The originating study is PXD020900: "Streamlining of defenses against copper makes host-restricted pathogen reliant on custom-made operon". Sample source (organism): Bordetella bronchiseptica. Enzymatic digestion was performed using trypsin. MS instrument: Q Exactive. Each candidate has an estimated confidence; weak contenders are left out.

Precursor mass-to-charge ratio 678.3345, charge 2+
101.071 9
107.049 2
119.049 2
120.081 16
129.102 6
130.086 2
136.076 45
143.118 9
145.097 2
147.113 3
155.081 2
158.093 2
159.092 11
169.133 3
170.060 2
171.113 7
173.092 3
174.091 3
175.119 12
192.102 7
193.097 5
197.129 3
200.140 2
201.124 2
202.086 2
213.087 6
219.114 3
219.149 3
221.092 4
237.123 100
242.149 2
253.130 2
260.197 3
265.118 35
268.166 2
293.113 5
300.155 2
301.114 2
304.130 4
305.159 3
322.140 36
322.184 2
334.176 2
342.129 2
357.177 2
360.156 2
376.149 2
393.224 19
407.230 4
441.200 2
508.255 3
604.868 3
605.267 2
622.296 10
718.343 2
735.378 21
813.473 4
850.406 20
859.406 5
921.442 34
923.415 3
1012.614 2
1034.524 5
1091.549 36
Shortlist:
1) TYGLADINDAFR (high)
Mods: none | Molecular formula: C60H90N16O20 | Calculated mass: 1354.6517 Da | Backbone bonds with an ion: 10 of 11 | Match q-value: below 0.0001 | From protein: Chlorophyll synthesis pathway protein BchC (L490_0932, A0ABR4RH52) | Location: 310-321 | Taxon: Bordetella bronchiseptica
Annotation:
m/z 120.081: imm(F)
m/z 136.076: imm(Y)
m/z 143.118: int GL-CO
m/z 158.093: y1-NH3
m/z 171.113: int GL
m/z 175.119: y1
m/z 193.097: int YG-CO
m/z 219.114: int AF
m/z 221.092: int YG
m/z 237.123: a2
m/z 242.149: int GLA
m/z 265.118: b2
m/z 300.155: int LAD
m/z 301.114: int NDA
m/z 304.130: b3-H2O
m/z 305.159: y2-NH3
m/z 322.140: b3
m/z 322.184: y2
m/z 334.176: int YGL
m/z 357.177: int GLAD
m/z 393.224: y3
m/z 508.255: y4
m/z 605.267: y5-NH3
m/z 622.296: y5
m/z 735.378: y6
m/z 850.406: y7
m/z 921.442: y8
m/z 1034.524: y9
m/z 1091.549: y10